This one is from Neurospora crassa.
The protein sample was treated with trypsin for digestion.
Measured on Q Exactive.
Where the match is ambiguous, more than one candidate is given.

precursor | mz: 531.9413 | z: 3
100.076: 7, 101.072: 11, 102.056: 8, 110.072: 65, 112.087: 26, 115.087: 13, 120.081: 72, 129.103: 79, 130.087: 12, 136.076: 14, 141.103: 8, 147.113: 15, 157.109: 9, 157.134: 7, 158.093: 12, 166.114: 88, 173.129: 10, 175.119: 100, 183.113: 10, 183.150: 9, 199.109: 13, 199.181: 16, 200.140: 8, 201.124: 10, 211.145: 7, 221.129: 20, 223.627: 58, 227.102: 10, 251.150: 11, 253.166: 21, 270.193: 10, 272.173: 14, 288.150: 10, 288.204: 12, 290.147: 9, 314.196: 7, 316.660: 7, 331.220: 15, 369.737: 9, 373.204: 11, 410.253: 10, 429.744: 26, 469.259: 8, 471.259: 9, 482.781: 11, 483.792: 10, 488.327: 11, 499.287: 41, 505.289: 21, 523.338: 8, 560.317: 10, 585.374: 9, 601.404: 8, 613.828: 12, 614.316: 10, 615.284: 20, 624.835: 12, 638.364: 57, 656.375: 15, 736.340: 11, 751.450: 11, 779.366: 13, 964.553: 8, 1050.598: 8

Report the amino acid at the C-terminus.
The residue is arginine (R).

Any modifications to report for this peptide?
Yes. Modification(s): phosphorylation on S4.

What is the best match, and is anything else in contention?
LRAS[+79.9663]LDIIADDRR, 0.99

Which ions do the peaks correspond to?
175.119 is y1 | 166.114 is y2 2+ | 223.627 is y3 2+ | 638.364 is b6-H3PO4 | 499.287 is p-H3PO4 3+ | 112.087 is imm(R-NH3) | 429.744 is y7 2+ | 253.166 is b2-NH3 | 615.284 is y5-NH3 | 331.220 is y2 | 158.093 is y1-NH3 | 613.828 is y11-H3PO4 2+ | 751.450 is b7-H3PO4 | 736.340 is b6 | 373.204 is y6 2+ | 410.253 is b4-H3PO4 | 270.193 is b2 | 157.109 is y1-H2O | 1050.598 is b10-H3PO4 | 523.338 is b5-H3PO4 | 314.196 is y2-NH3 | 316.660 is y5 2+

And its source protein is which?
Ubiquitin ligase complex F-box protein GRR1 (hpth-1, Q7RVX0), residues 3 to 15.

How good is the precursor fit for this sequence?
The expected m/z is 531.9418, making the error -0.9 ppm.